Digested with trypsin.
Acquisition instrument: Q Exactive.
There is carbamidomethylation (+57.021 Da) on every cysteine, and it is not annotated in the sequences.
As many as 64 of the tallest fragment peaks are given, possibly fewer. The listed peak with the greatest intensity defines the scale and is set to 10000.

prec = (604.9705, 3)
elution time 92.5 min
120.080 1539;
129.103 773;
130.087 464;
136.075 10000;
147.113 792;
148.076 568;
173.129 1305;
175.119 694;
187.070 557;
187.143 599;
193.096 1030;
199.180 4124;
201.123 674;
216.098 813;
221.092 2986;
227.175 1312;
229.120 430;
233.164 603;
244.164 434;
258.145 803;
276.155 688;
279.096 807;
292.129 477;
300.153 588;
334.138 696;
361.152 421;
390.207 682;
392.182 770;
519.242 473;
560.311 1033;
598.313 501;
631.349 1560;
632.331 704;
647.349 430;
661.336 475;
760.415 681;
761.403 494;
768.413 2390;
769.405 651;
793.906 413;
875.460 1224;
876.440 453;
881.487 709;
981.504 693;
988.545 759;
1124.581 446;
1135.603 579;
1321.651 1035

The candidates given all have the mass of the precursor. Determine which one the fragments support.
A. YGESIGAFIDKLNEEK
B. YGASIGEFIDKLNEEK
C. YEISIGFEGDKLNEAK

Answer: B
Per candidate, the matched b and y ions number 9 for A, 13 for B and 1 for C.

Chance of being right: 99%
Identified fragments: {"120.080": "imm(F)", "129.103": "y(1)-H2O", "130.087": "y(1)-NH3", "136.075": "imm(Y)", "147.113": "y(1)", "173.129": "internal SI-CO", "187.070": "internal GE", "193.096": "a(2)", "201.123": "internal SI", "216.098": "internal GAS", "221.092": "b(2)", "229.120": "internal ID", "258.145": "y(2)-H2O", "276.155": "y(2)", "292.129": "b(3)", "300.153": "internal IGE", "334.138": "internal GEF", "361.152": "b(4)-H2O", "519.242": "y(4)", "632.331": "y(5)", "661.336": "y(11)^2+", "760.415": "y(6)", "761.403": "y(13)^2+", "875.460": "y(7)", "988.545": "y(8)", "1135.603": "y(9)", "1321.651": "y(11)"}
Another precursor seems to contribute: LLYDLADQLHAAVGASR, charge 3, m/z 604.99; its peaks: y(1) 175.119, b(2) 227.175, y(4) 390.207, y(7) 631.349, y(8) 768.413, y(11) 1124.581